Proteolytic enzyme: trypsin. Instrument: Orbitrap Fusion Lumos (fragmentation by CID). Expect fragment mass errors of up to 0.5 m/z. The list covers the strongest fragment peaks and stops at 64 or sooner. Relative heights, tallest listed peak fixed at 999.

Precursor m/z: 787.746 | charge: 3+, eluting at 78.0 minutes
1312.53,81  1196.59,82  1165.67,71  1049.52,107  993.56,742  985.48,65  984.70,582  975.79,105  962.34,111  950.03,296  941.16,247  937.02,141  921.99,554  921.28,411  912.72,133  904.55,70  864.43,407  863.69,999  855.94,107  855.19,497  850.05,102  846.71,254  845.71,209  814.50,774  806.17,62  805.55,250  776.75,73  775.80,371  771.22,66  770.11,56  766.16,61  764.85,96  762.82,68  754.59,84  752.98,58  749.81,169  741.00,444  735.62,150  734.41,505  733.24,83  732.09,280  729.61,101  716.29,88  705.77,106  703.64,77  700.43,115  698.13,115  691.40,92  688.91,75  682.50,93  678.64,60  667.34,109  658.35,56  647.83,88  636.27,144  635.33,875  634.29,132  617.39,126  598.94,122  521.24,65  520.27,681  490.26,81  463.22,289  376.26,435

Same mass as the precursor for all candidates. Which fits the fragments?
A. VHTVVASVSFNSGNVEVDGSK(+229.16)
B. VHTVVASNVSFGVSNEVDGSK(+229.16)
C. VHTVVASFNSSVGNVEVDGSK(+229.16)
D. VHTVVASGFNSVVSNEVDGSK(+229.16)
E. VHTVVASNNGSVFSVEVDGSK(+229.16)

Option E, VHTVVASNNGSVFSVEVDGSK(+229.16). Count the b and y ions that match: 14 for A, 11 for B, 14 for C, 13 for D and 21 for E.

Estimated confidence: near certain
Peaks accounted for: y4 635.33, b16^2 814.50, b20^2 993.56, y3 520.27, b20-H2O^2 984.70, y5 734.41, b15-H2O^2 741.00, y1 376.26, b18^2 921.28, b17^2 864.43, b19^2 950.03, y2 463.22, b16-H2O^2 805.55, b19-H2O^2 941.16, b15^2 749.81, y4 iso1 636.27, y4-H2O 617.39, y9^2 598.94, b14^2 700.43, y8 1049.52, y9 1196.59, b13 1312.53, b10^2 490.26, b12 1165.67, y3 iso1 521.24